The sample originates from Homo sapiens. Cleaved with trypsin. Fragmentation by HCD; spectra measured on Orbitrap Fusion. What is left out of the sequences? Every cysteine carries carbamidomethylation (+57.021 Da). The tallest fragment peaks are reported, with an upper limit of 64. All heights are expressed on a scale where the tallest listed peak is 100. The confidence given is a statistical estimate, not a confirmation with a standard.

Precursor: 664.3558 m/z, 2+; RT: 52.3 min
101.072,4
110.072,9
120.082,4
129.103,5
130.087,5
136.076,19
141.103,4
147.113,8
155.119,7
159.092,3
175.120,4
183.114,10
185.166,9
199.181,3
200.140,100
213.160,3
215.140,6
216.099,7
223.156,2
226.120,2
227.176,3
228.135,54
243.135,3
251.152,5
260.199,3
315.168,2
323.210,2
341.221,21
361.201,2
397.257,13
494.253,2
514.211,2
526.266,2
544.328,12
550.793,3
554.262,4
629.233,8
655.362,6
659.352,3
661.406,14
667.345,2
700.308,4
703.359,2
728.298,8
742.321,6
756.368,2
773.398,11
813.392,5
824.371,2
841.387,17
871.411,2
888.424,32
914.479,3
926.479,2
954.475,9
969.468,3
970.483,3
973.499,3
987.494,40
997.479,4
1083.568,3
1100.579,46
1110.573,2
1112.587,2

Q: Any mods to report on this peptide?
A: Modifications to report: none.

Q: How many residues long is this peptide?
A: Its length is 11 residues.

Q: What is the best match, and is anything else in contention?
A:
1. NILVDNDFHIK	99%

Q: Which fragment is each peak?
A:
110.072 imm. H
120.082 imm. F
129.103 y1-H2O
130.087 y1-NH3
147.113 y1
185.166 int. LV-CO
199.181 int. IL-CO
200.140 a2
213.160 int. LV
223.156 int. HI-CO
227.176 int. IL
228.135 b2
251.152 int. HI
260.199 y2
323.210 b3-H2O
341.221 b3
397.257 y3
494.253 y8(2+)
514.211 int. NDFH
544.328 y4
550.793 y9(2+)
659.352 y5
756.368 y6-NH3
773.398 y6
888.424 y7
987.494 y8
1100.579 y9

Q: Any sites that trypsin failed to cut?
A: None.

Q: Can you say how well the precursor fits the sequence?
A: Calculation gives m/z 664.3539, hence an error of +2.9 ppm.